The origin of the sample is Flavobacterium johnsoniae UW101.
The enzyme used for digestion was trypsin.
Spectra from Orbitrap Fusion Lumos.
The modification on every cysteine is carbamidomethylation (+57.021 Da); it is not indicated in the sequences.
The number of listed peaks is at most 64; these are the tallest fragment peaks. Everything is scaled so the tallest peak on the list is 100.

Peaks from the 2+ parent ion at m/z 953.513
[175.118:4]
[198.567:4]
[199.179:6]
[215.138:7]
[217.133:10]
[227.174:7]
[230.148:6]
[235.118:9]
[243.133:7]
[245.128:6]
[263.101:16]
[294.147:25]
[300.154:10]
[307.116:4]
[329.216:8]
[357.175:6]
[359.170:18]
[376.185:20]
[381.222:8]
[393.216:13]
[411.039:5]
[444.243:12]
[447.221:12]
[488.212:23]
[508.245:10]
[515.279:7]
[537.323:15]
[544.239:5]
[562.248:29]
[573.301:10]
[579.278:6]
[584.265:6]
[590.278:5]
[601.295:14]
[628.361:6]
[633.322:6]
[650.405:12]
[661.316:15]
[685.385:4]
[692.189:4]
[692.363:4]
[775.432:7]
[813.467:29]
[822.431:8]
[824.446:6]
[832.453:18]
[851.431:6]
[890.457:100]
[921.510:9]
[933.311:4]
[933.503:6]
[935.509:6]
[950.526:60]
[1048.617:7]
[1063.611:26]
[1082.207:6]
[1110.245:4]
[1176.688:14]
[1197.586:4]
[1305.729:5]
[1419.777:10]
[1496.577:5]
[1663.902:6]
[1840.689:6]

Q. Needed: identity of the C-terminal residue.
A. That is lysine (K).

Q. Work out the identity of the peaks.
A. y3 (381.22), y4 (537.32), y5 (650.41), y6 (813.47), y7 (950.53), y8 (1063.61), y9 (1176.69), y10 (1305.73), y11 (1419.78), y13 (1663.90), y13^2 (832.45), b2 (243.13), b5 (601.30), y7-NH3 (933.50), b5-NH3 (584.27), a2 (215.14), a5 (573.30), int(NEL) (357.18), int(PFN) (359.17), int(EPFN) (488.21)

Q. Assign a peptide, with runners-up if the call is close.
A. IEPFNELIHYIRPHK
P(correct): 99%
Other possibilities: -